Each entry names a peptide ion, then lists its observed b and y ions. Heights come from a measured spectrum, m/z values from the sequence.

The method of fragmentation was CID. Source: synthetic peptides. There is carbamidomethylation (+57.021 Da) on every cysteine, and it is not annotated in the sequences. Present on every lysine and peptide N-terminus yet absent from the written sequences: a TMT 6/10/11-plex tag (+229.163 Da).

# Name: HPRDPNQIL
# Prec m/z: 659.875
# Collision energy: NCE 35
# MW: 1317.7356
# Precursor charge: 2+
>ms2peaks
594.3278 / 100% "b8²⁺"
735.4099 / 95% "b4"
952.5211 / 88% "y8"
537.7858 / 72% "b7²⁺"
367.2291 / 42% "b1"
584.3402 / 40% "y5"
368.2086 / 26% "b4²⁺"
473.7564 / 11% "b6²⁺"
620.3830 / 8% "b3"
1074.5642 / 6% "b7"
416.7350 / 3% "b5²⁺"
946.5056 / 3% "b6"
464.2819 / 2% "b2"
699.3672 / 2% "y6"
855.4683 / 2% "y7"
373.2445 / 1% "y3"
//

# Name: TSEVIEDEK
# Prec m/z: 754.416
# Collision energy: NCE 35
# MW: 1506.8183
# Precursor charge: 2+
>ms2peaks
505.3183 / 100% "y2"
1003.5145 / 97% "b7"
646.3609 / 44% "b4"
547.2925 / 42% "b3"
862.4719 / 35% "y5"
961.5403 / 27% "y6"
620.3453 / 25% "y3"
376.2757 / 24% "y1"
888.4876 / 23% "b6"
1177.6150 / 23% "y8"
1132.5571 / 19% "b8"
331.2179 / 8% "b1"
418.2499 / 7% "b2"
1090.5829 / 7% "y7"
759.4450 / 6% "b5"
749.3879 / 4% "y4"
375.1976 / 2% "y4²⁺"
//

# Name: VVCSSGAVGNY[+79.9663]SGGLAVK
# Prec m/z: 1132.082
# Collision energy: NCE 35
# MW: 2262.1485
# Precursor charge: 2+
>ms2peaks
989.5287 / 100% "b8"
1274.6343 / 97% "y10"
376.2757 / 84% "y1"
1103.5699 / 81% "y8"
890.4603 / 70% "b7"
1046.5502 / 60% "b9"
1887.8873 / 38% "b17"
1788.8190 / 36% "b16"
588.3377 / 35% "b3"
716.4868 / 33% "y5"
475.3441 / 32% "y2"
546.3813 / 28% "y3"
819.4232 / 28% "b6"
773.5082 / 27% "y6"
1373.7028 / 27% "y11"
860.5403 / 26% "y7"
762.4017 / 24% "b5"
1403.6228 / 24% "b11"
675.3697 / 22% "b4"
1717.7819 / 21% "b15"
1444.7399 / 19% "y12"
1501.7614 / 19% "y13"
838.4163 / 15% "y15²⁺"
1217.6129 / 15% "y9"
428.3070 / 14% "b2"
918.4316 / 14% "y16²⁺"
967.9659 / 14% "y17²⁺"
1160.5931 / 14% "b10"
329.2386 / 13% "b1"
687.3550 / 13% "y11²⁺"
1588.7933 / 13% "y14"
1675.8254 / 13% "y15"
659.4653 / 11% "y4"
1934.9244 / 10% "y17"
751.3843 / 9% "y13²⁺"
794.9003 / 9% "y14²⁺"
1490.6548 / 9% "b12"
1604.6978 / 8% "b14"
1547.6763 / 7% "b13"
637.8208 / 6% "y10²⁺"
722.8736 / 4% "y12²⁺"
609.3101 / 3% "y9²⁺"
1835.8561 / 2% "y16"
//